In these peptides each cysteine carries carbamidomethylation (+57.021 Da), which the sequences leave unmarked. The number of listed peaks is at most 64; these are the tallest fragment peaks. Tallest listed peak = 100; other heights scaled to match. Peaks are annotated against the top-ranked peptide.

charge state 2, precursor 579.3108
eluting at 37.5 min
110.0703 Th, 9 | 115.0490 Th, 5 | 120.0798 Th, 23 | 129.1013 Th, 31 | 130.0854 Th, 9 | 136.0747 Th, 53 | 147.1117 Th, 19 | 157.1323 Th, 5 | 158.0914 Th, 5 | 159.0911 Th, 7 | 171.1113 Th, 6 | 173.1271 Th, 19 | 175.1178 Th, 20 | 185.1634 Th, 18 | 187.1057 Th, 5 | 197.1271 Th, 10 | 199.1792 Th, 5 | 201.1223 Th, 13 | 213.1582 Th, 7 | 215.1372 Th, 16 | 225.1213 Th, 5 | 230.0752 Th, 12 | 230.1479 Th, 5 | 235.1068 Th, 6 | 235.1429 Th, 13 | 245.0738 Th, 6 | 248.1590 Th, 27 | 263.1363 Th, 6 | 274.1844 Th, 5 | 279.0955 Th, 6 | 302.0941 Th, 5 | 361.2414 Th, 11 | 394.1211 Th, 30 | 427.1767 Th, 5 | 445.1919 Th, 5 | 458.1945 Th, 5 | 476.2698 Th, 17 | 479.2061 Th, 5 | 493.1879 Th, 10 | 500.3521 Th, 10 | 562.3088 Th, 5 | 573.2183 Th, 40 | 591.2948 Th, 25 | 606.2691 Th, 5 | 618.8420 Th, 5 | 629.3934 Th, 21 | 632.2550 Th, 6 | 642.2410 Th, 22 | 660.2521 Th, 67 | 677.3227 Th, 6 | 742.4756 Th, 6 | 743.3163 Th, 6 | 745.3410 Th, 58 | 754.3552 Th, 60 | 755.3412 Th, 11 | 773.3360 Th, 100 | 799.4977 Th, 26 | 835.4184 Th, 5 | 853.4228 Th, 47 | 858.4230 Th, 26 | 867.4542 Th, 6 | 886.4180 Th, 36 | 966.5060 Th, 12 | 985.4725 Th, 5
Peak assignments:
115.0490 b2
158.0914 y1-NH3
175.1178 y1
230.0752 b3
274.1844 y2
500.3521 y4
629.3934 y5
742.4756 y6
799.4977 y7
Best hit: GGDEGIELLVR, 0.90
Modified residues: none
Theoretical neutral mass: 1156.6088 Da
Mass error: -1.5 ppm
Intensity explained: 10%
Bonds covered: 8 of 10
Neutral mass: 1156.607 Da
Stretches of unproven order: none
Likely also present: DRGEDSLIVYDDLTK, charge 3, m/z 580.29; its peaks: y1 147.1117, y2 248.1590, y3 361.2414, b4 458.1945, y4 476.2698, b5 573.2183, y5 591.2948, b6 660.2521, y6 754.3552, b7 773.3360, y7 853.4228, b8 886.4180, y8 966.5060

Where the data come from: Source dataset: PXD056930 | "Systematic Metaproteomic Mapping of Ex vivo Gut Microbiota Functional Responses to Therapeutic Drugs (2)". Recorded for this sample: organism: human gut metagenome; material: feces (ex vivo cultured gut microbiota). For digestion, trypsin was used. Instrument: Orbitrap Exploris 480, HCD.